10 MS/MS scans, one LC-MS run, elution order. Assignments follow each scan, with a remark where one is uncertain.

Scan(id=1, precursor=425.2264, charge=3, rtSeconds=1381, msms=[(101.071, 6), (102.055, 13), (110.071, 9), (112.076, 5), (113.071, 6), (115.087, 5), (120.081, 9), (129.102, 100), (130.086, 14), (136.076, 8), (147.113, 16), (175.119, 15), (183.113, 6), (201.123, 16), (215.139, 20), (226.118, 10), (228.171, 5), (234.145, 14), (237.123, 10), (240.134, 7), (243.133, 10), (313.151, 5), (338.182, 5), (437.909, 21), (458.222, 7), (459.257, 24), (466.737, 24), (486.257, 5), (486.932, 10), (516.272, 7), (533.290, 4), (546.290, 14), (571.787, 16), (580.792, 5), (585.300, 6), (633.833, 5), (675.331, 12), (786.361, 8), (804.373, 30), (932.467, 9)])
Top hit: IEVKEESPQSK [99%]
Peaks accounted for: 147.113 = y1 +K, 234.145 = y2 +S, 459.257 = y4 +PQ, 546.290 = y5 +S, 675.331 = y6 +E, 804.373 = y7 +E, 932.467 = y8 +K, 466.737 = y8(2+), 516.272 = y9(2+) +V, 580.792 = y10(2+) +E, 243.133 = b2 +IE, 129.102 = y1-18, 130.086 = y1-17, 786.361 = y7-18, 458.222 = y8-17(2+), 571.787 = y10-18(2+), 215.139 = a2, 226.118 = internal PQ, 228.171 = internal VK, 313.151 = internal SPQ, 486.257 = internal EVKE, 101.071 = immonium Q, 102.055 = immonium E

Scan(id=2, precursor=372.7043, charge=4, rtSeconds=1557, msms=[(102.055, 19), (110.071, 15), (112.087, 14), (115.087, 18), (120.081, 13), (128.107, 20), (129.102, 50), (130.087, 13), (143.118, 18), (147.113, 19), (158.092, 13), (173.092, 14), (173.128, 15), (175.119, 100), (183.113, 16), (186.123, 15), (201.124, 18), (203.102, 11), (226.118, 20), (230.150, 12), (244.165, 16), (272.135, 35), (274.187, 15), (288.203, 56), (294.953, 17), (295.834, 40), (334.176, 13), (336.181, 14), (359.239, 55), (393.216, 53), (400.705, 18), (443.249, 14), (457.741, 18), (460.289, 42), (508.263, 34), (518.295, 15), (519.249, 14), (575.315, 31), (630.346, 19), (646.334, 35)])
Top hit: VEELSLELSEALR [90%]
Peaks accounted for: 175.119 = y1 +R, 288.203 = y2 +L, 359.239 = y3 +A, 575.315 = y5 +SE, 630.346 = y11(2+), 158.092 = y1-17, 201.124 = a2, 443.249 = internal ELSL, 102.055 = immonium E, 112.087 = immonium R-17

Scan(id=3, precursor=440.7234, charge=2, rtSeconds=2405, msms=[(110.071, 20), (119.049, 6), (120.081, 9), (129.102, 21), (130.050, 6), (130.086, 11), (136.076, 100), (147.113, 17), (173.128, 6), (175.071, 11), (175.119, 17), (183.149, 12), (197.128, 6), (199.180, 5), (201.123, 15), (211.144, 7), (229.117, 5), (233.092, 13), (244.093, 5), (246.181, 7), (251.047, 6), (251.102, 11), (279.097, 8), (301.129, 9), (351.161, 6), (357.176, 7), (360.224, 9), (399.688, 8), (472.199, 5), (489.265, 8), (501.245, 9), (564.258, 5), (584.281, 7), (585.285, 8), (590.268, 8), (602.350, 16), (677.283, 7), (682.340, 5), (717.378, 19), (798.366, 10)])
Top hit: YDLENVK [99%]
Peaks accounted for: 147.113 = y1 +K, 246.181 = y2 +V, 360.224 = y3 +N, 489.265 = y4 +E, 602.350 = y5 +L, 717.378 = y6 +D, 279.097 = b2 +YD, 129.102 = y1-18, 130.086 = y1-17, 251.102 = a2, 201.123 = internal DL-28, 229.117 = internal DL, 244.093 = internal EN, 357.176 = internal LEN, 136.076 = immonium Y

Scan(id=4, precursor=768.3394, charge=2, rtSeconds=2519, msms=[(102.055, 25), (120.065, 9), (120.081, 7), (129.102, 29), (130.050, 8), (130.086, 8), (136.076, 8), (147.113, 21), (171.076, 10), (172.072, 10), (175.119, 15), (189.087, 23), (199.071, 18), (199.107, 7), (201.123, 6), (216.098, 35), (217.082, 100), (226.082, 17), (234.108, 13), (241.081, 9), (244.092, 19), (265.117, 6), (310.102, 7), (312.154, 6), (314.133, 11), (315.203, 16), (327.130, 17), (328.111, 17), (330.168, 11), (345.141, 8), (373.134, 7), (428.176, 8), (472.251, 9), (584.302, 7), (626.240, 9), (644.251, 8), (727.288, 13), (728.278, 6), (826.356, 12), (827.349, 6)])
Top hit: SELPTDNSETVENT [90%]
Peaks accounted for: 120.065 = y1 +T, 234.108 = y2 +N, 217.082 = b2 +SE, 330.168 = b3 +L, 102.055 = y1-18, 216.098 = y2-18, 345.141 = y3-18, 199.071 = b2-18, 312.154 = b3-18, 826.356 = b8-18, 827.349 = b8-17, 189.087 = a2, 199.107 = internal PT, 201.123 = internal TV, 226.082 = internal EN-18, 244.092 = internal EN, 314.133 = internal PTD, 428.176 = internal PTDN, 644.251 = internal PTDNSE

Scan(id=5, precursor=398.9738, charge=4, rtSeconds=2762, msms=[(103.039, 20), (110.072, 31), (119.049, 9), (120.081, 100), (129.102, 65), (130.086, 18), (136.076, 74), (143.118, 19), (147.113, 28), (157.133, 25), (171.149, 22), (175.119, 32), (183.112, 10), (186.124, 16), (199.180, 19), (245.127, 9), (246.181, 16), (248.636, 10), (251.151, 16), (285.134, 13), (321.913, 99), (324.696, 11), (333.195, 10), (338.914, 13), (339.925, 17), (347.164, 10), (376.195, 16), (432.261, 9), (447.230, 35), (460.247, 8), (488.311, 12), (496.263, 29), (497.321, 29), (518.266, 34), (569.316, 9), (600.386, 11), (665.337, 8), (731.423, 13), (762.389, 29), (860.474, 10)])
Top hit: VVFHLHESFPRPK [90%]
Peaks accounted for: 147.113 = y1 +K, 497.321 = y4 +PRP, 731.423 = y6 +SF, 860.474 = y7 +E, 129.102 = y1-18, 130.086 = y1-17, 171.149 = a2, 110.072 = immonium H, 120.081 = immonium F

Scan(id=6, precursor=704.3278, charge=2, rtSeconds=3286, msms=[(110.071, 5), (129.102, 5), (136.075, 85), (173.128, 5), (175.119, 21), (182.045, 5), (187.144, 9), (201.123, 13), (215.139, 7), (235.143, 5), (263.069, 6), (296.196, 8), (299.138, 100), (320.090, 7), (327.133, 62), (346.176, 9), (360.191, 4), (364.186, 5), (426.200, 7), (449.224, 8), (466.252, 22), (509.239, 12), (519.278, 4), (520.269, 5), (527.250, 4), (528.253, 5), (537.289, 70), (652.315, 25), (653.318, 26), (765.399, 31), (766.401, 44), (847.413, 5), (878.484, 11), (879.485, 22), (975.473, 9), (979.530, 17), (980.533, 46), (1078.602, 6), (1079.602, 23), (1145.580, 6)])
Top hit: DM[+15.9949]GIQDDELSLR [90%]
Peaks accounted for: 175.119 = y1 +R, 847.413 = y7, 975.473 = y8 +Q, 1145.580 = y10 +GI, 263.069 = b2 +DM[+15.9949], 320.090 = b3 +G
Probable second peptide in the scan: YYVTIIDAPGHR/2 at m/z 702.87, with 327.133 = b2, 426.200 = b3, 466.252 = y4, 527.250 = b4, 537.289 = y5, 652.315 = y6, 765.399 = y7, 878.484 = y8, 979.530 = y9, 1078.602 = y10

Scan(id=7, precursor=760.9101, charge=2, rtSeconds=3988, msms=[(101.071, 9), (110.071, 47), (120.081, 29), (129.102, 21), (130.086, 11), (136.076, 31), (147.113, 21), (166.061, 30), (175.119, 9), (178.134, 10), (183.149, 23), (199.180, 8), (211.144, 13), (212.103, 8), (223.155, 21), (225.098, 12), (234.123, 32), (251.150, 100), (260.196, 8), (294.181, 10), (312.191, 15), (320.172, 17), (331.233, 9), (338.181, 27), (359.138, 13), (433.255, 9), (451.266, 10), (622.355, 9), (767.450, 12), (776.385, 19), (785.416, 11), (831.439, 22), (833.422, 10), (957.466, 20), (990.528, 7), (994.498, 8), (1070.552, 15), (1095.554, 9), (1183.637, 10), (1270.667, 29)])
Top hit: LHSLLGDYYQAIK [99%]
Peaks accounted for: 147.113 = y1 +K, 260.196 = y2 +I, 331.233 = y3 +A, 622.355 = y5 +YQ, 785.416 = y6 +Y, 957.466 = y8 +GD, 1070.552 = y9 +L, 1183.637 = y10 +L, 1270.667 = y11 +S, 251.150 = b2 +LH, 338.181 = b3 +S, 451.266 = b4 +L, 129.102 = y1-18, 130.086 = y1-17, 320.172 = b3-18, 433.255 = b4-18, 223.155 = a2, 225.098 = internal HS, 101.071 = immonium Q, 110.071 = immonium H, 136.076 = immonium Y

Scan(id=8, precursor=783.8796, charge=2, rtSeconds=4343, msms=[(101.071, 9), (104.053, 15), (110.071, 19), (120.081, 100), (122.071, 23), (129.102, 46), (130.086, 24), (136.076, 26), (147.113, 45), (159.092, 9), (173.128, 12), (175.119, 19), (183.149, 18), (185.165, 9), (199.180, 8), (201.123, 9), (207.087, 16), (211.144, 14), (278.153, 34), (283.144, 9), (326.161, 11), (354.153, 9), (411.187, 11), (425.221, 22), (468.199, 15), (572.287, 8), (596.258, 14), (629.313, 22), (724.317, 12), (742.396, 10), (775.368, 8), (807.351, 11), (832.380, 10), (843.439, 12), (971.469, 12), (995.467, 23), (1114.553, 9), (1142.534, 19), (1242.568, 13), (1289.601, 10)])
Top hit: KEDLGAGNLEDFMK [60%]
Peaks accounted for: 147.113 = y1 +K, 278.153 = y2 +M, 425.221 = y3 +F, 1142.534 = b11, 1289.601 = b12 +F, 129.102 = y1-18, 130.086 = y1-17, 775.368 = precursor-17(2+), 104.053 = immonium M, 120.081 = immonium F

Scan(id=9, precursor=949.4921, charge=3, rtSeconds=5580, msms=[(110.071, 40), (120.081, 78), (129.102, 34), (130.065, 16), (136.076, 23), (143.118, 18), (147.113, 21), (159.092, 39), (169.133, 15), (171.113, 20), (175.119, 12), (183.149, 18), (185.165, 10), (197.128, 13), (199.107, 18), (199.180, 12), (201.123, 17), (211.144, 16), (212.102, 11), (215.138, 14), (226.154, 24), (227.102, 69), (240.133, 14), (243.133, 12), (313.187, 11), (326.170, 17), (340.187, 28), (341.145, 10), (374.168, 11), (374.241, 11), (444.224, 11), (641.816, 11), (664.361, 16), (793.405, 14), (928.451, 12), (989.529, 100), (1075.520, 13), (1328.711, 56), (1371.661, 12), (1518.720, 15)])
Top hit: LGWSPKPGGDFGTAFPEIPVEFLQEK [90%]
Peaks accounted for: 147.113 = y1 +K, 664.361 = y5, 793.405 = y6 +E, 989.529 = y8 +PV, 1328.711 = y11 +PEI, 171.113 = b2 +LG, 444.224 = b4 +WS, 1371.661 = b14, 1518.720 = b15 +F, 129.102 = y1-18, 641.816 = b13-18(2+), 143.118 = a2, 169.133 = internal PV-28, 183.149 = internal IP-28, 197.128 = internal PV, 199.107 = internal PE-28, 211.144 = internal IP, 212.102 = internal PGG, 215.138 = internal EI-28, 226.154 = internal PK, 227.102 = internal PE, 243.133 = internal EI, 313.187 = internal SPK, 326.170 = internal PVE, 340.187 = internal PEI, 374.168 = internal FPE, 120.081 = immonium F, 159.092 = immonium W

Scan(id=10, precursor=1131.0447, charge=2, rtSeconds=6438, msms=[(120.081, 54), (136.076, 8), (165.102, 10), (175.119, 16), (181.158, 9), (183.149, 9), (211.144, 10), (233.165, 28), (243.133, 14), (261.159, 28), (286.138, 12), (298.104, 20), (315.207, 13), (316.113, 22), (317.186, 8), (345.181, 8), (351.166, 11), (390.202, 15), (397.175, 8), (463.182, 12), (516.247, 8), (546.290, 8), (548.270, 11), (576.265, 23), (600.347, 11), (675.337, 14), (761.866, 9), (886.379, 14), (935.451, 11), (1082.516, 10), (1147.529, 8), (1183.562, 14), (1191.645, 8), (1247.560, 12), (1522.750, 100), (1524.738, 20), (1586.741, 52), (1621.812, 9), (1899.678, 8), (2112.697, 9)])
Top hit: FLEGEVPLETFLENFSSM[+15.9949]R [90%]
Peaks accounted for: 175.119 = y1 +R, 886.379 = y7, 1247.560 = y10 +TFL, 1586.741 = y13 +PLE, 261.159 = b2 +FL, 390.202 = b3 +E, 576.265 = b5 +GE, 675.337 = b6 +V, 935.451 = y8-64, 1522.750 = y13-64, 1621.812 = y14-64, 233.165 = a2, 548.270 = a5, 286.138 = internal GEV, 298.104 = internal EGE-18, 316.113 = internal EGE, 120.081 = immonium F

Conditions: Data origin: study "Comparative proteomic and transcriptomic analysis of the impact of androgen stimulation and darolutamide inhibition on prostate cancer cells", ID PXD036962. Organism: Homo sapiens. VCaP cells lysed in 5% SDS, trypsin digestion (S-trap), high-pH reverse phase fractionation into 6 fractions, 2 h nanoLC-MS/MS on Q Exactive Plus, label-free quantification with MaxQuant. Recorded for this sample: strain: VCaP; material: prostate cancer cell line. The protease here was trypsin. Peptides were fragmented with HCD and the spectra were recorded on Q Exactive Plus.